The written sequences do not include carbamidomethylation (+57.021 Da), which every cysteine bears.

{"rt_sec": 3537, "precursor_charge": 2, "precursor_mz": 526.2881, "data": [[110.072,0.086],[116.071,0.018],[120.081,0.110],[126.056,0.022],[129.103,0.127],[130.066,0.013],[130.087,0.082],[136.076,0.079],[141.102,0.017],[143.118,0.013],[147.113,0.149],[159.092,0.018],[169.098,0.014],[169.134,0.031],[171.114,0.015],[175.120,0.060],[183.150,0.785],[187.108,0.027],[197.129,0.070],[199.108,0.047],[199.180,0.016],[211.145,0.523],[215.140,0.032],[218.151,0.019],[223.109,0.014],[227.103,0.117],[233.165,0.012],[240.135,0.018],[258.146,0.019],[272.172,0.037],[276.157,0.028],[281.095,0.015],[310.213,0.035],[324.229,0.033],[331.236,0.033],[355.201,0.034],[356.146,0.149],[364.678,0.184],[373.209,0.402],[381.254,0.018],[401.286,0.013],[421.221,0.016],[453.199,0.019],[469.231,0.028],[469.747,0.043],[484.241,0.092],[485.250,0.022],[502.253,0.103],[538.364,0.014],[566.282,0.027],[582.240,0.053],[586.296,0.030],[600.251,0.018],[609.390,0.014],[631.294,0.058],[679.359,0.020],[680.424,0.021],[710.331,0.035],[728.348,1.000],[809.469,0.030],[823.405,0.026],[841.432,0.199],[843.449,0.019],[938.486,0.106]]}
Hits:
#1 LPLPEEPEK (0.99)
Formula: C48H78N10O16 | Matched intensity: 81% | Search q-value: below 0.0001 | Precursor neutral mass: 1050.562 Da
Fragment assignments: 728.348 [y(6)] | 183.150 [a(2)] | 211.145 [b(2)] | 373.209 [y(3)] | 841.432 [y(7)] | 364.678 [y(6) 2+] | 147.113 [y(1)] | 356.146 [PEE internal] | 129.103 [y(1)-H2O] | 227.103 [PE internal] | 938.486 [y(8)] | 502.253 [y(4)] | 484.241 [y(4)-H2O] | 130.087 [y(1)-NH3] | 631.294 [y(5)] | 582.240 [PEEPE internal] | 199.108 [PE-CO internal] | 469.747 [y(8) 2+] | 710.331 [y(6)-H2O] | 355.201 [y(3)-H2O] | 324.229 [b(3)] | 469.231 [LPEE internal] | 276.157 [y(2)] | 566.282 [PLPEE internal] | 258.146 [y(2)-H2O] | 453.199 [PEEP internal] | 421.221 [y(7) 2+]

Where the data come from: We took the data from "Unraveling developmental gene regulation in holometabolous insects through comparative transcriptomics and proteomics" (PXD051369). Species sampled: Bombyx mori. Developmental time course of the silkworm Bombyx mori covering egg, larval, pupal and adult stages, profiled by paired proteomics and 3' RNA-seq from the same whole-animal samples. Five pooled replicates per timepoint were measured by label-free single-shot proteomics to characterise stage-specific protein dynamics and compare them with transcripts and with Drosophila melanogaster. Sample details: material: whole animal; time: pupa, day 3 post-pupation; stage: pupa. Cleavage enzyme: trypsin. Fragmentation was carried out by HCD, with Orbitrap Exploris 480 as the instrument.